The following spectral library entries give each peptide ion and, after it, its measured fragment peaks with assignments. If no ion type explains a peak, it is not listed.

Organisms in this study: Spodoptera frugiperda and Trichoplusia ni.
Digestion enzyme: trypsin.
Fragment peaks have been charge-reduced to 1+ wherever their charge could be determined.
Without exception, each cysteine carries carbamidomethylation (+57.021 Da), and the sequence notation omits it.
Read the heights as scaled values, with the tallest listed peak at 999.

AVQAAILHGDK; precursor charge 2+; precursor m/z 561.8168
110.072 517 immonium H
129.102 799 y_1-H2O
130.086 518 y_1-NH3
143.118 999 a_2
147.113 607 y_1
171.113 352 b_2
299.171 218 b_3
308.172 250 internal-LHG
319.161 253 y_3
421.258 108 internal-ILHG
456.220 453 y_4
569.304 321 y_5
682.388 155 y_6
753.425 294 y_7
824.462 377 y_8
934.505 449 y_9-H2O
935.494 205 y_9-NH3
952.523 99 y_9
Confidence: near certain, 99%

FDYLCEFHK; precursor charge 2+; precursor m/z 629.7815
110.072 435 immonium H
120.081 999 immonium F
129.102 161 y_1-H2O
130.086 98 y_1-NH3
133.043 50 immonium C(cam)
136.076 882 immonium Y
147.113 163 y_1
235.107 195 a_2
263.103 306 b_2
266.161 143 y_2-H2O
267.145 935 y_2-NH3
284.172 244 y_2
285.135 110 internal-FH
290.080 73 internal-CE
426.165 65 b_3
431.240 90 y_3
560.283 49 y_4
574.205 46 internal-CEFH
720.312 243 y_5
833.396 157 y_6
996.460 89 y_7
1111.489 48 y_8
Confidence: near certain, 99%

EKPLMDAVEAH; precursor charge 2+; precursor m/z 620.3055
110.072 999 immonium H
156.077 556 y_1
227.114 214 y_2
240.134 389 b_2-H2O
356.157 135 y_3
457.212 151 internal-PLMD
526.262 90 y_5
528.250 128 internal-PLMDA
627.319 70 internal-PLMDAV
641.288 109 y_6
772.329 217 y_7
885.408 84 y_8
982.466 258 y_9
1239.604 479 precursor
Confidence: near certain, 99%

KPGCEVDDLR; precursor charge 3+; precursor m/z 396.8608
133.043 48 immonium C(cam)
155.082 29 internal-PG
158.092 67 y_1-NH3
175.119 262 y_1
209.128 40 b_2-NH3
218.060 55 internal-GC
226.155 140 b_2
271.174 92 y_2-NH3
283.173 58 b_3
288.203 999 y_2
290.080 35 internal-CE
315.112 152 internal-PGC
347.101 31 internal-GCE
403.230 163 y_3
443.208 148 b_4
444.155 122 internal-PGCE
518.258 362 y_4
544.255 99 a_5
554.240 27 b_5-H2O
572.250 310 b_5
617.325 59 y_5
Confidence: near certain, 99%

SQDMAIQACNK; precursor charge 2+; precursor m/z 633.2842
129.102 587 y_1-H2O
130.086 176 y_1-NH3
133.043 182 immonium C(cam)
147.113 297 y_1
157.134 149 internal-AI-CO
185.128 81 internal-AI
188.103 71 a_2
198.087 94 b_2-H2O
199.071 201 b_2-NH3
200.103 71 internal-QA
216.098 803 b_2
219.080 85 internal-DM-CO
232.075 91 internal-AC
242.150 136 internal-IQ
244.093 141 internal-QD
244.129 123 y_2-NH3
247.074 174 internal-DM
261.156 304 y_2
313.186 183 internal-AIQ
314.098 385 b_3-NH3
318.111 346 internal-DMA
331.124 999 b_3
360.133 68 internal-QAC
404.159 128 y_3-NH3
421.186 498 y_3
492.223 607 y_4
603.256 384 y_5-NH3
620.282 339 y_5
733.366 430 y_6
804.402 438 y_7
935.444 240 y_8
1050.473 353 y_9
Confidence: near certain, 99%